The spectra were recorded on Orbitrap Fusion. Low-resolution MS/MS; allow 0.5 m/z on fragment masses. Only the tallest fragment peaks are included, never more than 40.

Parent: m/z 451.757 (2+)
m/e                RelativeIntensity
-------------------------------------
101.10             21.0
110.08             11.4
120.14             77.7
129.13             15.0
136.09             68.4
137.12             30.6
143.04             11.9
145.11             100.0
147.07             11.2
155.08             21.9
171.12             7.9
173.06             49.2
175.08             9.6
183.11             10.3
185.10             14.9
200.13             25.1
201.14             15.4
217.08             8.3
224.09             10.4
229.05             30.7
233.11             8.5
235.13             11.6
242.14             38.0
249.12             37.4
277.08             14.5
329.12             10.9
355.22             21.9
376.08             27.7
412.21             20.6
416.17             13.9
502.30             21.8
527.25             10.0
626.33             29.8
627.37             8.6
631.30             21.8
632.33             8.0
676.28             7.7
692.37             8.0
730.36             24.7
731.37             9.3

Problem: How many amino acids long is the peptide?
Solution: It contains 8 residues.

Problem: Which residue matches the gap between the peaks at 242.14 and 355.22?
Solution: The observed gap, 113.08, agrees with the residue mass of leucine or isoleucine (L/I), 113.08.

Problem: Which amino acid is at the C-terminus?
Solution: Residue: lysine (K).

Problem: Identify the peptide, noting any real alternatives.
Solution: TAVEFLSK(+8) (99%)

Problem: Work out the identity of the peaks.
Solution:
* 145.11 = a2
* 120.14 = F immonium
* 173.06 = b2
* 242.14 = y2
* 730.36 = y6 or b7-18
* 155.08 = y1 or b2-18
* 355.22 = y3
* 502.30 = y4
* 631.30 = y5
* 224.09 = y2-18
* 632.33 = y5 M+1